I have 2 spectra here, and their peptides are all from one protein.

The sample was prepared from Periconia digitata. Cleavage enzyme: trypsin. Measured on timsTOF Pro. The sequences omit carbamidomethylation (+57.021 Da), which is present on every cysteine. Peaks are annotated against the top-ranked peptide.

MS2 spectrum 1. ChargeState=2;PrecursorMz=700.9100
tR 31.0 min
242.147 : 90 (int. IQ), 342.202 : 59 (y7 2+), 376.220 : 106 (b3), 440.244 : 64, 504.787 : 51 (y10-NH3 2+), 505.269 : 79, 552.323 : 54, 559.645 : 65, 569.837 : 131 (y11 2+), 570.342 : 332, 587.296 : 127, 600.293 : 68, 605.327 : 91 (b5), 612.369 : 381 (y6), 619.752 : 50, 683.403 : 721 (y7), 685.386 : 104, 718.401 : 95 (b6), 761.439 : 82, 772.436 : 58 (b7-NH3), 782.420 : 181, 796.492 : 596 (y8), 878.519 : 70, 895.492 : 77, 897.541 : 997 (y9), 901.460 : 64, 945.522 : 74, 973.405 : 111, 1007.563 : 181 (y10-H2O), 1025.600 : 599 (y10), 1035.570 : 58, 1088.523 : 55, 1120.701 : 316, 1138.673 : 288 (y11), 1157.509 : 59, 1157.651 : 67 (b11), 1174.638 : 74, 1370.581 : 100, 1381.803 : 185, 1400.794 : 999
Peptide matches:
1) YVIQTIAPSLAPK	very strong, 99%

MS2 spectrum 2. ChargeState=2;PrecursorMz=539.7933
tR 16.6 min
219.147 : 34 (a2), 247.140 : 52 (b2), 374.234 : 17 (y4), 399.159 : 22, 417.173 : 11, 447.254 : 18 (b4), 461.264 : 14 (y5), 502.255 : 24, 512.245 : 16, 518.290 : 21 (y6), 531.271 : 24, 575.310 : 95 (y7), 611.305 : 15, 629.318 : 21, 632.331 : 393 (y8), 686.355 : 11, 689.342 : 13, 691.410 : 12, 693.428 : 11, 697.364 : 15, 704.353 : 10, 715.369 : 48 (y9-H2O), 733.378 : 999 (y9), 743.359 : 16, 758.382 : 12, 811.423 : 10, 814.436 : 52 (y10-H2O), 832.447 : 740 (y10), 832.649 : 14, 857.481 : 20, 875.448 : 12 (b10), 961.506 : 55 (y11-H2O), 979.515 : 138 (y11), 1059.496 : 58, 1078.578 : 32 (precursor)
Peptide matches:
1) VFVTGGGSGIGK	very strong, 99%

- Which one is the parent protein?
  NAD(P)-binding protein (PDIGIT_LOCUS2719, A0A9W4XR56).

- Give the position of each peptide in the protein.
  VFVTGGGSGIGK (43-54), YVIQTIAPSLAPK (160-172).

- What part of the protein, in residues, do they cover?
  Out of 295 residues, 25; that is 8%.